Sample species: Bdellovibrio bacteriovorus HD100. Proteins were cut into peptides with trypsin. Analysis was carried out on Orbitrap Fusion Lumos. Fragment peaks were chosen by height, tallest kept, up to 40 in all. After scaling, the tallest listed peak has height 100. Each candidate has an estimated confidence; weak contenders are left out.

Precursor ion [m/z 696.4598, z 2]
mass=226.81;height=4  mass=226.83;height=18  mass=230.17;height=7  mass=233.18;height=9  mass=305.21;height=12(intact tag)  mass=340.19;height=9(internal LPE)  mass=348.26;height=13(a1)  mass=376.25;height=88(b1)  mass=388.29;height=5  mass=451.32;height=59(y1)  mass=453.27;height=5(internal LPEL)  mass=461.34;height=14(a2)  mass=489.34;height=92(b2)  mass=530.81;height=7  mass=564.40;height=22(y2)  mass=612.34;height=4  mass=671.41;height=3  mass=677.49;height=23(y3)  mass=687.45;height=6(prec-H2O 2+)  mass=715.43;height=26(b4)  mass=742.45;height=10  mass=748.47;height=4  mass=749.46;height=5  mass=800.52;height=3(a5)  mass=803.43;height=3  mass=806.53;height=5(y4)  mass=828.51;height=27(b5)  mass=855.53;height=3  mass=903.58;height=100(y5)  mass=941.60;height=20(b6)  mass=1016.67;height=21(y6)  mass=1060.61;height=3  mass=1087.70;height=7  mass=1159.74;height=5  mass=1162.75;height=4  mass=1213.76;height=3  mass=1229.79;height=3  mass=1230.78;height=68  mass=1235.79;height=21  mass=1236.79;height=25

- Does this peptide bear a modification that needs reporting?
  The answer is yes: a TMTpro tag on the N-terminus and a TMTpro tag on K7.

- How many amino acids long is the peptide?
  It contains 7 residues.

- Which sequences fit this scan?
  1. (+304.21)-ALPELLK(+304.21) (prob. 90%)
2. (+304.21)-ALPEIIK(+304.21) (prob. 5%)
Mass alone cannot separate the I and L versions.